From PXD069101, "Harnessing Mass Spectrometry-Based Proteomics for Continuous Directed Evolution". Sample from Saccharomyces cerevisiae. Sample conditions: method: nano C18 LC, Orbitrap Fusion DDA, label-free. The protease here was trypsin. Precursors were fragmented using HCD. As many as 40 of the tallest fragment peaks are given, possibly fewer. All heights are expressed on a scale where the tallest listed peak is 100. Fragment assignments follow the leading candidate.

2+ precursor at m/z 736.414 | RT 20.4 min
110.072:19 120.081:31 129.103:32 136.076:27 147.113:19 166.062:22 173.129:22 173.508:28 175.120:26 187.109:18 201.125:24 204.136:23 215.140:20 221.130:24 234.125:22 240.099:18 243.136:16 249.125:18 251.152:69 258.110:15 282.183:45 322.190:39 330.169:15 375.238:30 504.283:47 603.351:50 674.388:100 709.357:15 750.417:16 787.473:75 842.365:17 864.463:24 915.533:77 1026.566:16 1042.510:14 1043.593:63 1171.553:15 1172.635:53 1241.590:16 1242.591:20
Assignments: y1 +R 175.12, y3 +SI 375.24, y4 +E 504.28, y5 +V 603.35, y6 +A 674.39, y7 +L 787.47, y8 +Q 915.53, y9 +Q 1043.59, y10 +E 1172.64, b2 +VS 187.11, y9-NH3 1026.57, b3-H2O 282.18, int SI-CO 173.13, int SI 201.13, int IE-CO 215.14, int EQ-H2O 240.10, int IE 243.14, int EQ 258.11, int SIE 330.17
Interpretation: VSIEQQLAVESIR
Confidence: confident, 99%
Calculated monoisotopic mass: 1470.8042 Da | Bond coverage: 10 of 12 | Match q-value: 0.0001 | Neutral mass: 1470.813 Da